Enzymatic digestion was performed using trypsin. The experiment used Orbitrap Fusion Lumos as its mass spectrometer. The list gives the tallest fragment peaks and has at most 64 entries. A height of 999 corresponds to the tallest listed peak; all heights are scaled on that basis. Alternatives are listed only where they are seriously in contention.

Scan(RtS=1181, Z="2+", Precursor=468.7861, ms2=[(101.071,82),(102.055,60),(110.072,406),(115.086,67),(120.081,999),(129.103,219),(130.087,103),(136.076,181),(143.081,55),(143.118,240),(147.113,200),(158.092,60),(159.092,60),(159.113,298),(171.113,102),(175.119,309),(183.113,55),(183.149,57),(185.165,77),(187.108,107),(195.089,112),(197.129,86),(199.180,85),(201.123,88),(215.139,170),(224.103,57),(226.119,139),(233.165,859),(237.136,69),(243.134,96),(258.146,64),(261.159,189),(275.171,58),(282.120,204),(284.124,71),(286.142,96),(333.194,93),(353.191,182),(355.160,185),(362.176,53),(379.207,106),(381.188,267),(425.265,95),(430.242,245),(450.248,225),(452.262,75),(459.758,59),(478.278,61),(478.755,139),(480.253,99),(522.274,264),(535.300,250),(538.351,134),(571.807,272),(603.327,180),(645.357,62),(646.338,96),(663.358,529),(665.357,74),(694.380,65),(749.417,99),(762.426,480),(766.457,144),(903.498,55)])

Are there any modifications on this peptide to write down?
No, nothing to report.

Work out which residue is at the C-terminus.
R, that is, arginine.

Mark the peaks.
- y1+ +R, 175.119
- y3+ +LH, 425.265
- y4+ +I, 538.351
- y6+ +DL, 766.457
- b2+ +GL, 171.113
- b3+ +D, 286.142
- y1-NH3+, 158.092
- y4-NH3++, 261.159
- y6-NH3+, 749.417
- a2+, 143.118
- a3+, 258.146
- immonium H, 110.072

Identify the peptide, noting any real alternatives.
- GLDLILHR [99%]
Apparently also in the isolation window: FIVSGHVQGVGFR (3+), giving y4+ 478.278, y5+ 535.300, y6+ 663.358, y7+ 762.426